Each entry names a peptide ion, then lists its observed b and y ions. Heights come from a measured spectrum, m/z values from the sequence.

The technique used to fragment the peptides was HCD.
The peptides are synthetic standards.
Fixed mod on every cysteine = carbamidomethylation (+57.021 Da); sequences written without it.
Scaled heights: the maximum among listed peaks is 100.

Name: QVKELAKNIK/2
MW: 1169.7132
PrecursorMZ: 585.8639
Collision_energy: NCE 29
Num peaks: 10
147.113 32 y1
228.134 64 b2
374.240 18 y3
399.248 9 b7^2
472.300 58 y8^2
502.335 17 y4
512.811 10 b9^2
797.488 15 b7
943.594 100 y8
1024.615 22 b9

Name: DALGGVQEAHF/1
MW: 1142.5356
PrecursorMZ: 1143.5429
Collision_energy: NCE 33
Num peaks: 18
187.071 5 b2
300.155 6 b3
303.145 100 y2
357.177 7 b4
374.182 31 y3
414.198 31 b5
503.225 23 y4
513.267 16 b6
631.283 22 y5
641.325 8 b7
730.352 6 y6
770.368 21 b8
787.373 10 y7
841.405 10 b9
844.395 20 y8
957.479 6 y9
978.464 22 b10
1028.516 11 y10

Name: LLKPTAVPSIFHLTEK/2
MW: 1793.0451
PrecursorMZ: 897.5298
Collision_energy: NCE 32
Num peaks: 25
147.113 3 y1
227.175 7 b2
276.155 2 y2
355.270 2 b3
377.203 10 y3
452.323 2 b4
490.287 7 y4
536.295 5 y9^2
624.408 3 b6
627.346 18 y5
652.890 2 b12^2
720.398 9 y13^2
723.476 10 b7
774.414 15 y6
784.446 22 y14^2
887.499 3 y7
974.531 3 y8
1071.583 91 y9
1170.652 14 y10
1241.689 10 y11
1304.772 1 b12
1342.737 10 y12
1417.857 1 b13
1439.789 100 y13
1567.884 2 y14

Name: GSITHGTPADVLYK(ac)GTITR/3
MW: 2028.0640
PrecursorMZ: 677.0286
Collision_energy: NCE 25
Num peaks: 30
175.119 4 y1
258.145 2 b3
276.167 14 y2
359.216 13 y6^2
389.251 4 y3
440.748 37 y7^2
469.222 20 b10^2
490.298 10 y4
496.251 3 b5
497.290 24 y8^2
518.757 39 b11^2
547.320 100 y5
575.299 18 b12^2
654.321 13 b7
656.830 4 b13^2
688.383 10 y12^2
717.425 58 y6
741.883 12 b14^2
770.394 4 b15^2
820.918 5 b16^2
822.410 9 b9
835.947 5 y15^2
877.460 14 b17^2
880.489 98 y7
886.471 4 y16^2
937.437 41 b10
993.573 25 y8
1036.506 58 b11
1149.590 42 b12
1312.653 11 b13

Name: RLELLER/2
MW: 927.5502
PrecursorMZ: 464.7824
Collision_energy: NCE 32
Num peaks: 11
175.119 100 y1
270.192 3 b2
304.162 4 y2
399.235 19 b3
417.246 5 y3
512.319 27 b4
530.330 20 y4
625.403 34 b5
659.372 19 y5
754.446 51 b6
772.456 36 y6

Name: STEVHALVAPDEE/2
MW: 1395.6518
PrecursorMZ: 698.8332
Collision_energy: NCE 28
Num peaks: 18
148.060 14 y1
189.087 2 b2
277.103 9 y2
318.130 2 b3
392.130 5 y3
454.745 1 b9^2
489.183 100 y4
554.257 9 b5
560.220 41 y5
560.785 2 b11^2
625.294 30 b6
659.288 1 y6
738.378 33 b7
837.446 57 b8
908.484 84 b9
1120.563 9 b11
1208.579 1 y11
1249.606 5 b12

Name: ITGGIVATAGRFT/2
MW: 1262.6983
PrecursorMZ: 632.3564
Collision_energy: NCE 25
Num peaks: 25
120.066 1 y1
215.139 34 b2
267.134 7 y2
272.160 1 b3
329.182 53 b4
423.235 3 y3
442.266 39 b5
480.257 26 y4
499.293 21 b11^2
525.291 3 y11^2
541.334 21 b6
551.294 25 y5
572.827 11 b12^2
575.814 8 y12^2
612.372 11 b7
652.341 54 y6
713.419 3 b8
723.378 88 y7
784.456 4 b9
822.447 100 y8
935.531 7 y9
992.552 8 y10
997.579 5 b11
1049.574 47 y11
1150.621 12 y12

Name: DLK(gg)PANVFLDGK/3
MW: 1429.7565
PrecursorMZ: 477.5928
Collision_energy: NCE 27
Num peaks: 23
147.113 6 y1
204.134 33 y2
229.118 13 b2
236.132 1 b3^2
290.160 11 y5^2
319.161 29 y3
339.695 3 y6^2
377.198 4 b6^2
426.732 4 b7^2
432.245 50 y4
471.256 38 b3
480.761 22 y9^2
579.314 100 y5
601.830 31 y10^2
639.346 10 b5
658.372 2 y11^2
678.382 19 y6
753.389 31 b6
792.425 9 y7
852.457 10 b7
863.462 5 y8
960.515 5 y9
999.526 3 b8

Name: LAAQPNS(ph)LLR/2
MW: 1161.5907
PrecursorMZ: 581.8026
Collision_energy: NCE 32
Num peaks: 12
175.119 15 y1
185.128 59 b2
256.166 21 b3
288.203 8 y2
384.224 9 b4
390.194 23 y6^2
401.287 7 y3
454.223 2 y7^2
568.285 3 y4
779.381 100 y6
978.477 14 y8
1049.514 5 y9

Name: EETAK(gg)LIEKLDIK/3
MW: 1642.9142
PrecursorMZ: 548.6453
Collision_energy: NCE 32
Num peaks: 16
147.113 39 y1
259.092 10 b2
260.197 100 y2
308.705 2 y5^2
375.224 8 y3
429.768 4 y7^2
486.310 5 y8^2
488.308 10 y4
607.379 28 y9^2
616.403 14 y5
642.898 28 y10^2
693.422 37 y11^2
745.445 34 y6
757.943 6 y12^2
858.529 22 y7
971.614 19 y8

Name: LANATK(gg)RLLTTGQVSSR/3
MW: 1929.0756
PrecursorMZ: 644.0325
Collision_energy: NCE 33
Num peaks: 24
175.119 4 y1
185.128 22 b2
262.151 2 y2
299.171 10 b3
349.183 7 y3
370.208 2 b4
435.251 2 b7^2
448.251 8 y4
491.793 4 b8^2
548.335 3 b9^2
576.310 6 y5
609.352 6 y11^2
633.331 22 y6
730.421 19 y12^2
734.379 22 y7
780.944 52 y13^2
816.463 53 y14^2
835.427 43 y8
869.495 3 b7
873.484 100 y15^2
909.003 55 y16^2
948.511 11 y9
982.579 6 b8
1061.595 6 y10

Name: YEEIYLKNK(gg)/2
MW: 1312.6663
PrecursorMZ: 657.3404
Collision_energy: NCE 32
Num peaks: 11
261.156 24 y1
293.113 100 b2
390.224 3 y5^2
422.156 65 b3
503.294 54 y3
535.240 10 b4
616.378 52 y4
779.441 99 y5
892.525 31 y6
1021.568 63 y7
1150.610 15 y8